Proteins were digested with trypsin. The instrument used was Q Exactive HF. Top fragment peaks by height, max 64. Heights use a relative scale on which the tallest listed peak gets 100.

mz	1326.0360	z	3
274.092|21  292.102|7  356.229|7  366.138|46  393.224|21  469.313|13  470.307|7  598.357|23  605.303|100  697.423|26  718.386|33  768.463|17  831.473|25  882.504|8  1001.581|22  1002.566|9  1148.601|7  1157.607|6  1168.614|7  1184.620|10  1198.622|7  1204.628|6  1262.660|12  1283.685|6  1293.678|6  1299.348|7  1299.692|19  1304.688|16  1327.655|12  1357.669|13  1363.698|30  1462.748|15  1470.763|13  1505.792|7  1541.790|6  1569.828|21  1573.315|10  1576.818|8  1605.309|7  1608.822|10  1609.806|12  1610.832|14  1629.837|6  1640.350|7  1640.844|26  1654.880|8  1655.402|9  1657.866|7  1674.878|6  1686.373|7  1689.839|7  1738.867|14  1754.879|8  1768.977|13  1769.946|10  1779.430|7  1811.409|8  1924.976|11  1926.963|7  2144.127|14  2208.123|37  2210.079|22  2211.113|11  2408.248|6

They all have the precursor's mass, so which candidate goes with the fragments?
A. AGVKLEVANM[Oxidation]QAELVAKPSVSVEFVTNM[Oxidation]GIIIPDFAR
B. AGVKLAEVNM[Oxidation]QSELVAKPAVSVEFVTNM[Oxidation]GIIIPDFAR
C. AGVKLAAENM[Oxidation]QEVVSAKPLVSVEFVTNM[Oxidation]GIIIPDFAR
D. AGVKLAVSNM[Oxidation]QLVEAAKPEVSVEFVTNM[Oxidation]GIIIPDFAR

A - AGVKLEVANM[Oxidation]QAELVAKPSVSVEFVTNM[Oxidation]GIIIPDFAR.

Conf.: 99%
Interpreted peaks:
356.23,b4
393.22,y3
469.31,b5
598.36,b6
605.30,y5
697.42,b7
718.39,y6
768.46,b8
831.47,y7
882.50,b9
1001.58,y9
1148.60,y10
1157.61,b11
1168.61,y21++
1262.66,y11
1293.68,b13-CH4SO
1357.67,b13
1363.70,y12
1462.75,y13
1470.76,b14
1569.83,b15
1573.32,b30++
1629.84,b31++
1640.35,y30++
1640.84,b16
1674.88,y15-CH4SO
1686.37,b32++
1738.87,y15
1768.98,b17
1924.98,y17
2144.13,y20-CH4SO
2208.12,y20